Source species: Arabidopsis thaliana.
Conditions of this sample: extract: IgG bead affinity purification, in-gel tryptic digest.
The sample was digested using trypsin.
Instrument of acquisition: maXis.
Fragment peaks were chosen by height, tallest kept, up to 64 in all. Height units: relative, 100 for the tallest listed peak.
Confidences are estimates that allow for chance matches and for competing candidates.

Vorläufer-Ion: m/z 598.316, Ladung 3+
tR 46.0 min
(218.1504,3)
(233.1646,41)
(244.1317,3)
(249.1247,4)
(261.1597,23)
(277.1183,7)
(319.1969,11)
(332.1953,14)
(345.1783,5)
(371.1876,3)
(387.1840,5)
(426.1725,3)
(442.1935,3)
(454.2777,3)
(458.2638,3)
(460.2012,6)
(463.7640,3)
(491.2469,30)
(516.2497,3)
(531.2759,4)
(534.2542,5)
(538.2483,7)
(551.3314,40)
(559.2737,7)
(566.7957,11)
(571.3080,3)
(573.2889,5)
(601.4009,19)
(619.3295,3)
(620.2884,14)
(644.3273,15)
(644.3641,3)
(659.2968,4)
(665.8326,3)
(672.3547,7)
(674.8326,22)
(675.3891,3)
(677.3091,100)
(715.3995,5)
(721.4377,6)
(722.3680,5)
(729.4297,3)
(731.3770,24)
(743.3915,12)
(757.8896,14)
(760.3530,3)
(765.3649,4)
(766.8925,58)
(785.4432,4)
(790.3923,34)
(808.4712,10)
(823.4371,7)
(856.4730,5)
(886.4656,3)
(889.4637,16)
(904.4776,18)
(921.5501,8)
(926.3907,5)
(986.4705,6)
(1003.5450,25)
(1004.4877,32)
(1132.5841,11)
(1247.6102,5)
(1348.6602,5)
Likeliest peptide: FLALTDKDVLGEGDTAK
Reliability: very high, 99%
Mods: none
Cleavages seen: 14 of 16
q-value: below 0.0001
Order taken from the database: G13-D14, A16-K17
Peak identities:
  218.1504 y2
  233.1646 a2
  261.1597 b2
  319.1969 y3
  332.1953 b3
  345.1783 internal TDK
  387.1840 y8-NH3^2
  458.2638 internal LTDK
  460.2012 internal TDKD
  491.2469 y5
  566.7957 y11^2
  620.2884 y6
  659.2968 y7-H2O
  665.8326 y13-H2O^2
  674.8326 y13^2
  677.3091 y7
  722.3680 y14-H2O^2
  731.3770 y14^2
  757.8896 y15-H2O^2
  766.8925 y15^2
  790.3923 y8
  823.4371 y16^2
  886.4656 b8-H2O
  889.4637 y9
  904.4776 b8
  986.4705 y10-H2O
  1003.5450 b9
  1004.4877 y10
  1132.5841 y11
  1247.6102 y12
  1348.6602 y13